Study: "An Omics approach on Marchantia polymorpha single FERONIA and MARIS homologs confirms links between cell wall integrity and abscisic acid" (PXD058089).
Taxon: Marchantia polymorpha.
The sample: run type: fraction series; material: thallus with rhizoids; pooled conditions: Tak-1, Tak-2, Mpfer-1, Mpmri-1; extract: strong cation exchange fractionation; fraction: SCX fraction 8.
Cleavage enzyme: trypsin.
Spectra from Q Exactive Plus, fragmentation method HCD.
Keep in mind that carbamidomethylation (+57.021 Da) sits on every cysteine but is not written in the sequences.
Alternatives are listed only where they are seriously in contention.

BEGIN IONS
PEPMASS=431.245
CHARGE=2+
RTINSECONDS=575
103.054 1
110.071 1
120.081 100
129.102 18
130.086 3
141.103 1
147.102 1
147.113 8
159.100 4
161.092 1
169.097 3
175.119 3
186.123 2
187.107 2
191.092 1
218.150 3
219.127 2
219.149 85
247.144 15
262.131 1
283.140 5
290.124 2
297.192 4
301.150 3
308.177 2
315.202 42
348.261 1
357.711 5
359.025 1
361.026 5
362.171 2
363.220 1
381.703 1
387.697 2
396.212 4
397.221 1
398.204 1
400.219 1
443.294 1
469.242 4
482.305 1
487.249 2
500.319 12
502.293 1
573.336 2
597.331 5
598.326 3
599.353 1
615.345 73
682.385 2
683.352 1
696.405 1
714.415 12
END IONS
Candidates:
#1 FVN(deam)GKPAK (prob. 99%)
Chemical formula: C40H64N10O11 | Protein: Photosystem II reaction center Psb28 protein (AXG93_903s1130, A0A176W136) | Location: 234-241 | Taxon: Marchantia polymorpha | Neutral mass: 860.475 Da
Annotated peaks: 120.081: Imm-F; 129.102: y1-H2O+; 130.086: y1-NH3+; 141.103: internal PA-CO; 147.113: y1+; 169.097: internal PA; 186.123: internal GK; 218.150: y2+; 219.149: a2+; 247.144: b2+; 297.192: y3-H2O+; 301.150: internal N(deam)GK; 308.177: y6++; 315.202: y3+; 357.711: y7++; 362.171: b3+; 398.204: internal N(deam)GKP; 400.219: internal VN(deam)GK; 443.294: y4+; 500.319: y5+; 615.345: y6+; 714.415: y7+